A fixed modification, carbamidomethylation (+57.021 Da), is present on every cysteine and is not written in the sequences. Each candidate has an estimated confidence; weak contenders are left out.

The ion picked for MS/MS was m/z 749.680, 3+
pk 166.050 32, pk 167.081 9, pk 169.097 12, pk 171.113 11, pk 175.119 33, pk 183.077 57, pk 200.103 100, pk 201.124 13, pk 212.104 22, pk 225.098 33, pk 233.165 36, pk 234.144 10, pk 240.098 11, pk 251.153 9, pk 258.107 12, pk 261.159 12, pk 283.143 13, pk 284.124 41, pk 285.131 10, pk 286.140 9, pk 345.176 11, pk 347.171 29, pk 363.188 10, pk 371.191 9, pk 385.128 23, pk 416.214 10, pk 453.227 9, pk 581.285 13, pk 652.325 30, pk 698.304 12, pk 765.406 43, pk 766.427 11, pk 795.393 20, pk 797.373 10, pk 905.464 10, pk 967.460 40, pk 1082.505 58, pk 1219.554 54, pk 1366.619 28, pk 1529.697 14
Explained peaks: 175.119 (y1), 453.227 (y3), 581.285 (y4), 652.325 (y5), 765.406 (y6), 967.460 (y8), 1219.554 (y10), 1366.619 (y11), 1529.697 (y12), 200.103 (b2), 347.171 (b3), 183.077 (b2-NH3), 233.165 (FL-CO internal), 261.159 (FL internal)
ID: AQFLEQ[+0.9840]YFHDSDLAQFMR [tentative, 50%]; alternatively AQFLEQYFHDSDLAQFMR at M+1 [tentative, 50%]
Either deamidation, or the instrument picked a heavier isotope.
Protein match: Tripeptidyl-peptidase 1 (TPP1, O14773) | Neutral mass: 2246.018 Da

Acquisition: Organism of origin: Homo sapiens. Sample conditions: material: colon mucosa biopsy (sigmoid); clinical group: ulcerative colitis (non-inflamed tissue); method: nanoLC C18, Q Exactive Plus, positive DDA, label-free. Fragmentation technique: HCD.